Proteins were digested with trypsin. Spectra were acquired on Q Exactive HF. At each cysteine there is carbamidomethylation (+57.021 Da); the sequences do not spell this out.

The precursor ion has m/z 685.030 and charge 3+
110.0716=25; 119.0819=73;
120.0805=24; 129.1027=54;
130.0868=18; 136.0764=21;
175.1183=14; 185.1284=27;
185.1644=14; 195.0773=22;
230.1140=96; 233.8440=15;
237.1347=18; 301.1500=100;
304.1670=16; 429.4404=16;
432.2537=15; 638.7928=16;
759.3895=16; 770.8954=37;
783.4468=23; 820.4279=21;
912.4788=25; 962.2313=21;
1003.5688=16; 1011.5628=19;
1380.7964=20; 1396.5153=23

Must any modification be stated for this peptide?
Nope.

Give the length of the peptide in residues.
A total of 17 residues.

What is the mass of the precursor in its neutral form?
Neutral mass: 2052.068 Da; formula: (m/z − 1.00728) × 3.

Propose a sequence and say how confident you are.
TQAIVCQQLDLTHLKER 0.90

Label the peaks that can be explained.
y1 = 175.1183, y2 = 304.1670, y3 = 432.2537, y6 = 783.4468, y8 = 1011.5628, y12^2 = 770.8954, y13^2 = 820.4279, y15^2 = 912.4788, b2 = 230.1140, b3 = 301.1500, internal-AI = 185.1284, immonium H = 110.0716

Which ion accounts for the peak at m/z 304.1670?
The ion observed at m/z 304.1670 is y2. It represents the last 2 residues (ER), charge 1+.